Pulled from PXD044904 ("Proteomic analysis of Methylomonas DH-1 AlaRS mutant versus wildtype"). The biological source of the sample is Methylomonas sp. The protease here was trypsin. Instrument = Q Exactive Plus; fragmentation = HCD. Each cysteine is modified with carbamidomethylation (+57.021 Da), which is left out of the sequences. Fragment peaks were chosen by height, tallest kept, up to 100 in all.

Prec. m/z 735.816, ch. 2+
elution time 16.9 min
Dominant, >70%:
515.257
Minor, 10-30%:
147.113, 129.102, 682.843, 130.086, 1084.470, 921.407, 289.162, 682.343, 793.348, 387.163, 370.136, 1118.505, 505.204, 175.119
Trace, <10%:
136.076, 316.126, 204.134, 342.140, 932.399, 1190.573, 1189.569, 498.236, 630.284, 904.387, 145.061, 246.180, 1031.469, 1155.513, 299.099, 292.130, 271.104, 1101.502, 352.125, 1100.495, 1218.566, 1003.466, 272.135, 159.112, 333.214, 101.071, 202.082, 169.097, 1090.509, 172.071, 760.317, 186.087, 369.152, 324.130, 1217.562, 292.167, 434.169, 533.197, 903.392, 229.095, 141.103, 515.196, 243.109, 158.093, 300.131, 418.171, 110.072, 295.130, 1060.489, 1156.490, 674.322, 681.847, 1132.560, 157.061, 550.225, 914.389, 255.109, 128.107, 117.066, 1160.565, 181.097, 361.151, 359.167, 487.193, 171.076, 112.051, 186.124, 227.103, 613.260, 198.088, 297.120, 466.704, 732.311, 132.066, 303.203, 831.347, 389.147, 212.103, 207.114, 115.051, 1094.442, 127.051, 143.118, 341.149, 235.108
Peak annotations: y1 +R at 175.119, y2 +N at 289.162, y4 +PE at 515.257, y5 +D at 630.284, y6 +Y at 793.348, y7 +Q at 921.407, y8 +Y at 1084.470, y9 +A at 1155.513, b2 +SG at 145.061, b3 +G at 202.082, b4 +N at 316.126, b5 +A at 387.163, b6 +Y at 550.225, y1-NH3 at 158.093, y2-NH3 at 272.135, y4-NH3 at 498.236, y5-NH3 at 613.260, y7-H2O at 903.392, y7-NH3 at 904.387, b2-H2O at 127.051, b4-NH3 at 299.099, b5-H2O at 369.152, b5-NH3 at 370.136, b6-NH3 at 533.197, a2 at 117.066, a5 at 359.167, internal-GG at 115.051, internal-GN at 172.071, internal-NA at 186.087, internal-AY-CO at 207.114, internal-PE at 227.103, internal-GGN at 229.095, internal-AY at 235.108, internal-GNA at 243.109, internal-YQ at 292.130, internal-GGNA at 300.131, imm. Q at 101.071, imm. Y at 136.076
Likeliest peptide: SGGNAYQYDPENR - 99%
Mods: none | Formula: C61H87N19O24 | Explained intensity: 50% | Bond coverage: 10 of 12 | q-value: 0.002